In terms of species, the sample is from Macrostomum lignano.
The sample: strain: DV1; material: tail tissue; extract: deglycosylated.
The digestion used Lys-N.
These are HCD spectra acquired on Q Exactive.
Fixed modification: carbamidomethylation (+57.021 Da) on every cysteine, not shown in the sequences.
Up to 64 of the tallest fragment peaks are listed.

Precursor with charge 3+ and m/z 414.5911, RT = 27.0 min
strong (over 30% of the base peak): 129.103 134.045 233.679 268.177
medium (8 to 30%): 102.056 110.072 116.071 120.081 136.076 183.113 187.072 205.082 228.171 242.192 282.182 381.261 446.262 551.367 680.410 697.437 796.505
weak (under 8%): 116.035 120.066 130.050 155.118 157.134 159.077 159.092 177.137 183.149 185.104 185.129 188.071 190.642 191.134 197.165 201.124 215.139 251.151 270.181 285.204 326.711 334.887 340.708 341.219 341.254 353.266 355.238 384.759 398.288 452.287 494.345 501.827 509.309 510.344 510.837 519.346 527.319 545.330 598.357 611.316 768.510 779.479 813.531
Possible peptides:
1) KRILGEVKLAD - 99%
Mods: none | Elemental formula: C55H100N16O16 | Calculated mass: 1240.7503 Da | Error: +0.9 ppm | Explained intensity: 40% | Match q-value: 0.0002 | Neutral mass: 1240.751 Da | Stretches of unproven order: K1-R2, L4-E6, K8-L9
Ions assigned: 102.056 [immonium E], 116.035 [y1-H2O], 134.045 [y1], 187.072 [y2-H2O], 190.642 [b3-H2O 2+], 191.134 [b3-NH3 2+], 205.082 [y2], 268.177 [b2-NH3], 285.204 [b2], 340.708 [b6-NH3 2+], 341.254 [internal VKL], 381.261 [b3-NH3], 398.288 [b3], 446.262 [y4], 494.345 [b4-NH3], 510.344 [b9-H2O 2+], 510.837 [b9-NH3 2+], 519.346 [b9 2+], 527.319 [y5-H2O], 545.330 [y5], 551.367 [b5-NH3], 680.410 [b6-NH3], 697.437 [b6], 768.510 [a7], 779.479 [b7-NH3], 796.505 [b7]